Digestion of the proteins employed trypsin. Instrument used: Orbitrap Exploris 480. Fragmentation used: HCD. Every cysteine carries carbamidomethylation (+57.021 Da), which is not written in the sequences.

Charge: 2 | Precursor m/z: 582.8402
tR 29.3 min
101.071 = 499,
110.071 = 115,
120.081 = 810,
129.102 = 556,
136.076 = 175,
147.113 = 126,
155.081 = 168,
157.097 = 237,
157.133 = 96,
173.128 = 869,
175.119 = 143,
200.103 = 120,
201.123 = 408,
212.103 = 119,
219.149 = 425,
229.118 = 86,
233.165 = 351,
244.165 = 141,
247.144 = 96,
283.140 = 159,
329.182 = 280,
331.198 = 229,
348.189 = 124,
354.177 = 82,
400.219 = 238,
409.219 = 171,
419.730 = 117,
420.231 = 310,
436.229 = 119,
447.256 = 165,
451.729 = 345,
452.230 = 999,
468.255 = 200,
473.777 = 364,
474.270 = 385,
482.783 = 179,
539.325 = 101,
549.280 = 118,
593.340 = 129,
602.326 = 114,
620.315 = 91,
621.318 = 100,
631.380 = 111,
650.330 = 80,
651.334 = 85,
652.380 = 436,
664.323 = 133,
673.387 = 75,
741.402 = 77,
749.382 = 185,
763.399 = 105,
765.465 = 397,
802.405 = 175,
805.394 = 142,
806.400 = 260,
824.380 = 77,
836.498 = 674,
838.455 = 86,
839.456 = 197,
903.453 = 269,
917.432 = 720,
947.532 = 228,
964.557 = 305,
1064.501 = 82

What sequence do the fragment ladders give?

The precursor ion at m/z 582.8402 carries charge 2+, so its neutral mass is 1163.666 Da.

Starting from water plus a proton (19.018), the y series reads from the C-terminus:
y1 147.113: +128.095 = K
y2 244.165: +97.052 = P
y3 331.198: +87.033 = S
y4 468.255: +137.057 = H
y6 652.380: +184.125 = a gap, perhaps A + L/I
y7 765.465: +113.085 = L/I
y8 836.498: +71.033 = A
y9 964.557: +128.059 = Q
MH+ - last y ion: 200.12 = a gap, perhaps L/I + S, or T + V

b ions read from the N-terminal end; the starting point is a proton (1.007):
b2 201.123: +200.116 = a gap, perhaps L/I + S, or T + V
b3 329.182: +128.059 = Q
b4 400.219: +71.037 = A

Reading, N- to C-terminus: {200.116}QAL{184.125}HSPK (unresolved stretches are given as masses). L stands for leucine or isoleucine, which have the same mass.

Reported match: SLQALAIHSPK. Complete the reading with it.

SL weighs 200.116, for the gap of 200.116.
AI weighs 184.121, for the gap of 184.125.
Calculated mass 1163.666 Da; observed 1163.666 Da.

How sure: very strong
Fragment annotation: 147.113 [y1]; 244.165 [y2]; 331.198 [y3]; 468.255 [y4]; 652.380 [y6]; 765.465 [y7]; 836.498 [y8]; 964.557 [y9]; 482.783 [y9²⁺]; 539.325 [y10²⁺]; 201.123 [b2]; 329.182 [b3]; 400.219 [b4]; 129.102 [y1-H2O]; 947.532 [y9-NH3]; 473.777 [y9-H2O²⁺]; 474.270 [y9-NH3²⁺]; 173.128 [a2]; 409.219 [int AIHS]; 101.071 [immonium Q]; 110.071 [immonium H]